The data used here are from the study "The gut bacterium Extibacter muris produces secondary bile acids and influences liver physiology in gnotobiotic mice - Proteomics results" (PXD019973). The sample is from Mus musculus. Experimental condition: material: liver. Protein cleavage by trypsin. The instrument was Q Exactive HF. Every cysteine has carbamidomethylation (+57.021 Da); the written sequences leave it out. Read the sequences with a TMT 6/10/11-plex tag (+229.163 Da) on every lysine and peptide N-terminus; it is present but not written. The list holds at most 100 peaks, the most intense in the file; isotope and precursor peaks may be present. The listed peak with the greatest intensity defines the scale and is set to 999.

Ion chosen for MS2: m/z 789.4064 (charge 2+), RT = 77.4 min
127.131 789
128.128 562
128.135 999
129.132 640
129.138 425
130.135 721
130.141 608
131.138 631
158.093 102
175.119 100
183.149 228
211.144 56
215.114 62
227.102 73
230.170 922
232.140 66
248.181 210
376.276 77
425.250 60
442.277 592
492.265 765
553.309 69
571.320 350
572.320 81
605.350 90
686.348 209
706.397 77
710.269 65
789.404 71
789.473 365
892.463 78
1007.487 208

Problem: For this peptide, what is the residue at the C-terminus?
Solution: Residue: arginine (R).

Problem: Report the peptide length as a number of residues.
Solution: Its length is 12 residues.

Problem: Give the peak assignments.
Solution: 175.119 is y1+ +R, 232.140 is y2+ +G, 442.277 is y4+ +PL, 571.320 is y5+ +E, 686.348 is y6+ +D, 492.265 is b2+ +FD, 605.350 is b3+ +I, 706.397 is b4+ +T, 892.463 is b6+ +AD, 1007.487 is b7+ +D, 158.093 is y1-NH3+, 215.114 is y2-NH3+, 425.250 is y4-NH3+, 553.309 is y5-H2O+, 789.404 is p++, 183.149 is PL-CO internal, 211.144 is PL internal, 227.102 is EP internal, 230.170 is tag ion, 127.131 is reporter, 128.128 is reporter, 128.135 is reporter, 129.132 is reporter, 129.138 is reporter, 130.135 is reporter, 130.141 is reporter, 131.138 is reporter, 572.320 is y5+ iso1

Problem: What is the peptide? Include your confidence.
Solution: FDITADDEPLGR
Est. probability: 0.99
Could also be: none

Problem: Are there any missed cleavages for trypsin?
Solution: None present.

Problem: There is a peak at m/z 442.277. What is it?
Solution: m/z 442.277 is y4+: the last 4 residues (PLGR), charge 1+.